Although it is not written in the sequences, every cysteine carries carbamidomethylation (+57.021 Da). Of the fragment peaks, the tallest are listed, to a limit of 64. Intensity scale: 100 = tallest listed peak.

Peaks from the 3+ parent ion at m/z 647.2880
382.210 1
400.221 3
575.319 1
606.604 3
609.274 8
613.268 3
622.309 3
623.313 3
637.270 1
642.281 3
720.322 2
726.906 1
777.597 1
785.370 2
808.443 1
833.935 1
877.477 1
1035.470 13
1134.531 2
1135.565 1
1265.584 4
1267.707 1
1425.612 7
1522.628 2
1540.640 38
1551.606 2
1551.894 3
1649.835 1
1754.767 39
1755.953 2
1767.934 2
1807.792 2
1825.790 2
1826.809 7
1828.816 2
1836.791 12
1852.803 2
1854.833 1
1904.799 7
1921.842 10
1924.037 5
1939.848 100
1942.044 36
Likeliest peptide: NAK[+86.0368]DCMVSYYHFYR (90%)
PTMs: hydroxyisobutyrylation on K3
Monoisotopic mass: 1938.8393 Da
Precursor error: +1.5 ppm
Explained intensity: 66%
Bonds covered: 9 of 13
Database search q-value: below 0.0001
Organism: Mus musculus
Annotation:
382.210 1 b3-H2O+
400.221 3 b3+
575.319 1 unknown
606.604 3 unknown
609.274 8 y13+++
613.268 3 unknown
622.309 3 y4+
623.313 3 unknown
637.270 1 unknown
642.281 3 unknown
720.322 2 unknown
726.906 1 unknown
777.597 1 unknown
785.370 2 y5+
808.443 1 unknown
833.935 1 unknown
877.477 1 unknown
1035.470 13 y7+
1134.531 2 y8+
1135.565 1 unknown
1265.584 4 y9+
1267.707 1 unknown
1425.612 7 y10+
1522.628 2 y11-H2O+
1540.640 38 y11+
1551.606 2 unknown
1551.894 3 unknown
1649.835 1 unknown
1754.767 39 y12+
1755.953 2 unknown
1767.934 2 unknown
1807.792 2 y13-H2O+
1825.790 2 y13+
1826.809 7 unknown
1828.816 2 unknown
1836.791 12 unknown
1852.803 2 unknown
1854.833 1 unknown
1904.799 7 unknown
1921.842 10 unknown
1924.037 5 unknown
1939.848 100 p+
1942.044 36 unknown

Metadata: This one is from Mus musculus. Sample details: material: kidney. The protein sample was treated with trypsin for digestion. Source instrument: timsTOF Pro. Multiply charged fragments may be listed at their singly charged m/z, since the data were charge-deconvoluted.